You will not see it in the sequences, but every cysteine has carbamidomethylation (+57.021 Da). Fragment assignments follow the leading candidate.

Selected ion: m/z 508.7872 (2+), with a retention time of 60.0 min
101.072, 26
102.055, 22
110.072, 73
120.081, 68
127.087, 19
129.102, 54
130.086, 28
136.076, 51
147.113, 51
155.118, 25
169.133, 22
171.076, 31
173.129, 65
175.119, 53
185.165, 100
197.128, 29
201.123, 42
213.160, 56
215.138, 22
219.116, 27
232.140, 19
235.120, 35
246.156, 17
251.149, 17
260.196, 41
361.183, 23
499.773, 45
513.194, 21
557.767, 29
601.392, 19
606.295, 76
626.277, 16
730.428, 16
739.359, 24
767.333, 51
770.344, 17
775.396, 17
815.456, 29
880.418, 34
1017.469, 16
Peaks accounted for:
  129.102 y_1-H2O
  147.113 y_1
  499.773 precursor-H2O 2+
  260.196 y_2
  130.086 y_1-NH3
  101.072 a_1
  739.359 b_7-H2O
  102.055 E immonium
  513.194 b_5-H2O
  601.392 y_5
  626.277 b_6-H2O
  730.428 y_6
Best hit: QSAEDILLK, 99%
Modifications: none
Calculated mass: 1015.5550 Da
Precursor error: +4.8 ppm
Protein: Laminin subunit beta-1 (LAMB1, P07942)

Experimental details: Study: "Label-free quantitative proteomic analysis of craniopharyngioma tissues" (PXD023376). Species: Homo sapiens. Conditions of this sample: material: tumor tissue; clinical group: papillary craniopharyngioma. Proteins were proteolysed with trypsin. Note that the data were acquired on Q Exactive Plus with HCD fragmentation.